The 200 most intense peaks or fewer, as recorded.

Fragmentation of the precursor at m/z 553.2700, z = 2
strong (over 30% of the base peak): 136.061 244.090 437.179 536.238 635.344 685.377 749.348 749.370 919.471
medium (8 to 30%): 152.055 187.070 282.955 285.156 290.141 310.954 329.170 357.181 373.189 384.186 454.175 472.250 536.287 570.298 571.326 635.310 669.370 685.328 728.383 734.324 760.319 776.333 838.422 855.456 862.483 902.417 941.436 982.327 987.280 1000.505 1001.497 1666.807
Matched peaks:
ion	m/z
y6	749.37
b3	244.09
y8	919.47
y3	437.18
y5	635.31
b2	187.07
b6	570.30
b4	357.18
y4-CH4SO	472.25
internal GLN	285.16
y2	290.14
b7	669.37
Candidates:
- DAGLNVVM(+15.99)DR | 0.99
Intensity explained: 42%
From protein: Uncharacterized protein YccU (yccU, P75874)
Protein's organism: Escherichia coli
Order taken from the database: D1-A2, D9-R10

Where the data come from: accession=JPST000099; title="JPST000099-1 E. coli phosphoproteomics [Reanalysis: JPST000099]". Sample species: Escherichia coli. Conditions of this sample: extract: phosphopeptide enrichment. Protease: trypsin. MS/MS acquired on TripleTOF 5600.